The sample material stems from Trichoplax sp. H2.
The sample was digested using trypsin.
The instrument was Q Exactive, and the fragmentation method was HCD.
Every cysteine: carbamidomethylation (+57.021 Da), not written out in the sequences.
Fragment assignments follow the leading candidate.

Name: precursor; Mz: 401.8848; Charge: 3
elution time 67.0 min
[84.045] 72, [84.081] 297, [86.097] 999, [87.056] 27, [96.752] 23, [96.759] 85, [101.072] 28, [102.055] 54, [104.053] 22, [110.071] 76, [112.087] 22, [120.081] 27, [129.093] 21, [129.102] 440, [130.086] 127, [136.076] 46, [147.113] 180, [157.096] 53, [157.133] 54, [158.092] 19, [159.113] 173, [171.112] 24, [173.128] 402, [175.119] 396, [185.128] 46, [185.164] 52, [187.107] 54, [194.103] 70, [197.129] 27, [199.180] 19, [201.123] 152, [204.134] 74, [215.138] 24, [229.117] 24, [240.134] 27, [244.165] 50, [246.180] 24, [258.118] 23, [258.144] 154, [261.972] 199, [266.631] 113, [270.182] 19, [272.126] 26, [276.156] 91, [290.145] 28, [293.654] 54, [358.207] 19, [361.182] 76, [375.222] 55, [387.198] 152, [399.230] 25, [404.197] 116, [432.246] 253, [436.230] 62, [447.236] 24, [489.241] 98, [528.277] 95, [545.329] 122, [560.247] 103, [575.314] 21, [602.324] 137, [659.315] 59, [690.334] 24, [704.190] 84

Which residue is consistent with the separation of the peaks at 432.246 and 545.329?
The residue matching the gap of 113.083 is leucine or isoleucine (L/I), residue mass 113.084.

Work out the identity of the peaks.
147.113 y1
276.156 y2
375.222 y3
432.246 y4
545.329 y5
560.247 b5
659.315 b6
129.102 y1-18
130.086 y1-17
258.144 y2-18
602.324 p(2+)
270.182 internal VIG
272.126 internal DGV
84.045 imm(E-18)
84.081 imm(K-17)
86.097 imm(L/I)
102.055 imm(E)

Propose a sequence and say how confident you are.
1. CKDGVVIGVEK, 0.99

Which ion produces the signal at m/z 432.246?
The ion at m/z 432.246 is y4, corresponding to the last 4 residues (GVEK), charge 1+.

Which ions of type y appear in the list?
y1, y2, y3, y4 and y5.